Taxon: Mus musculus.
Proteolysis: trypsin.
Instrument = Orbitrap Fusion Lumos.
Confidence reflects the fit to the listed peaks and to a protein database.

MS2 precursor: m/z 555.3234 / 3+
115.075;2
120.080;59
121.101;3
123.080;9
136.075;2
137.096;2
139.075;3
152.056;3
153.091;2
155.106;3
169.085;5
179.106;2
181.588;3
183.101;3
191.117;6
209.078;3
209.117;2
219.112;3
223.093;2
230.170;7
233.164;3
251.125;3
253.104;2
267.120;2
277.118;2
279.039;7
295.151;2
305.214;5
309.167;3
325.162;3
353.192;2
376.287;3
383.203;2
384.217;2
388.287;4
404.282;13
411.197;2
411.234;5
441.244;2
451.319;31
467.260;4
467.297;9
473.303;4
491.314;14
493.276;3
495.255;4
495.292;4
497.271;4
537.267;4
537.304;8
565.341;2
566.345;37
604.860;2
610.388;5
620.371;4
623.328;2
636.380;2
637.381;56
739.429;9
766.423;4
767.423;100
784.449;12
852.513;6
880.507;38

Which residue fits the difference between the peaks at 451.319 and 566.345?
The gap amounts to 115.026; the matching residue is aspartate (D) at residue mass 115.027.

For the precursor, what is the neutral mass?
(m/z − 1.00728) × 3 = 1662.948 Da.

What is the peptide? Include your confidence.
(+304.21)-VSFELFADK(+304.21)
Conf.: very strong, 99%

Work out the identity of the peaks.
imm F at 120.08, internal FA-CO at 191.12, internal FA at 219.11, internal FE at 277.12, tag ion at 305.21, a1 at 376.29, y4-NH3^2+ at 384.22, b1 at 404.28, y1 at 451.32, b2-H2O at 473.30, b2 at 491.31, internal FELF at 537.27, y2 at 566.35, a3 at 610.39, b3-H2O at 620.37, y3 at 637.38, a4 at 739.43, b4 at 767.42, y4 at 784.45, a5 at 852.51, b5 at 880.51

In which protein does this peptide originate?
Peptidyl-prolyl cis-trans isomerase A (Ppia, P17742), residues 20 to 28.

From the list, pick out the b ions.
b1, b2, b4 and b5.

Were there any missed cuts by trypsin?
None.